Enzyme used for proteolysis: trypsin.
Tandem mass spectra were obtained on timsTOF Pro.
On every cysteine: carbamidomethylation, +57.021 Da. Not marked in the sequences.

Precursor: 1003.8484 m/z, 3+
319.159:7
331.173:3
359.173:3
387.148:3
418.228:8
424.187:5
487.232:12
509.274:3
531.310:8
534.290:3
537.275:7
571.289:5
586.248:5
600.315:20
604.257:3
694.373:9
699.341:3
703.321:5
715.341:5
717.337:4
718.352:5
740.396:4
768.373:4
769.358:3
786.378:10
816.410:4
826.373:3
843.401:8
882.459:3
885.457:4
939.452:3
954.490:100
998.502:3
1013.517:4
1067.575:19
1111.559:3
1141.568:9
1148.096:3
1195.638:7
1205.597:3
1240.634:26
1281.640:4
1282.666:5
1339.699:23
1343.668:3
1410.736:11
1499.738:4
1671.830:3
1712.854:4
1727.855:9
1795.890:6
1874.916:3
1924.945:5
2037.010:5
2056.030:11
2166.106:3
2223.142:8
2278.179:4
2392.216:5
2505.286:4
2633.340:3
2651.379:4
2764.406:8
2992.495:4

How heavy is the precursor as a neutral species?
That works out to 3008.523 Da: (m/z − 1.00728) × 3.

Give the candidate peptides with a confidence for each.
NLMQIDAGLGQVVATDTSQIPYYLVGDK (confidence 99%)

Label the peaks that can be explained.
y3 = 319.159, b3 = 359.173, y4 = 418.228, int. PYY = 424.187, b4 = 487.232, y5 = 531.310, y9²⁺ = 534.290, b5 = 600.315, y6 = 694.373, b6 = 715.341, b7-H2O = 768.373, b7-NH3 = 769.358, b7 = 786.378, b8-NH3 = 826.373, b8 = 843.401, y16²⁺ = 885.457, b9-NH3 = 939.452, y8 = 954.490, b10 = 1013.517, y9 = 1067.575, b11 = 1141.568, y22²⁺ = 1148.096, y10 = 1195.638, y23²⁺ = 1205.597, b12 = 1240.634, y11 = 1282.666, b13 = 1339.699, b14 = 1410.736, b17 = 1727.855, b19-H2O = 1924.945, y19-NH3 = 2037.010, b20 = 2056.030, y23-H2O = 2392.216, y24-H2O = 2505.286, y25-H2O = 2633.340, y26-H2O = 2764.406